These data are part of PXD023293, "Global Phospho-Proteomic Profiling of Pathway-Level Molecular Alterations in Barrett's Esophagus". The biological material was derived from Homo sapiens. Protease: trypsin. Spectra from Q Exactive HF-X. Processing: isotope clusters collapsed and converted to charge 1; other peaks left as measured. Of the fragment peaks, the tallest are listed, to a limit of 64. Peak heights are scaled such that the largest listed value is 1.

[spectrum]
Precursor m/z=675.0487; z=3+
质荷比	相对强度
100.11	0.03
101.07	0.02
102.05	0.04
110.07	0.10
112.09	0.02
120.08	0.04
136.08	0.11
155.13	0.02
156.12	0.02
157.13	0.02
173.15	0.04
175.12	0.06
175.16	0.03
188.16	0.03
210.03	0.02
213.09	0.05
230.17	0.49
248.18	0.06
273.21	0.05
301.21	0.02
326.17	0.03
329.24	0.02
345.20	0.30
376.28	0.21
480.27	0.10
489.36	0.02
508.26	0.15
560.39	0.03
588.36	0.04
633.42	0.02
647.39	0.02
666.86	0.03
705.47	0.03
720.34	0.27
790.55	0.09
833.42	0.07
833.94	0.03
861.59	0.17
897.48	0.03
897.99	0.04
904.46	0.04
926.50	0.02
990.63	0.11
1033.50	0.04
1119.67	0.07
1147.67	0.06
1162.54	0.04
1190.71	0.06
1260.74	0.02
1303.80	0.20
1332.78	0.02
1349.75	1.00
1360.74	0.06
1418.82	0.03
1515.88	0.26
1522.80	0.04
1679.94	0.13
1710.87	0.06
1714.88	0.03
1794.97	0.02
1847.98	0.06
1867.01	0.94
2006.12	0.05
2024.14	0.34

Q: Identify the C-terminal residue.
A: K (lysine).

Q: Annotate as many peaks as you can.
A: y1 +K(+229.16) = 376.28, y3 +GK(+229.16) = 790.55, y4 +A = 861.59, y5 +E = 990.63, y6 +E = 1119.67, y7 +A = 1190.71, y8 +L = 1303.80, y9 +D = 1418.82, y10 +P = 1515.88, b1 +(+229.16)-D = 345.20, b2 +Y = 508.26, b4 +PD = 720.34, b5 +L = 833.42, b6 +A = 904.46, b7 +E = 1033.50, b8 +E = 1162.54, a2 = 480.27, internal PDL = 326.17, E immonium = 102.05, Y immonium = 136.08, intact tag = 230.17

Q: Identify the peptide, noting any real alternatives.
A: (+229.16)-DYPDLAEEAGK(+229.16)K(+229.16)
Certainty: high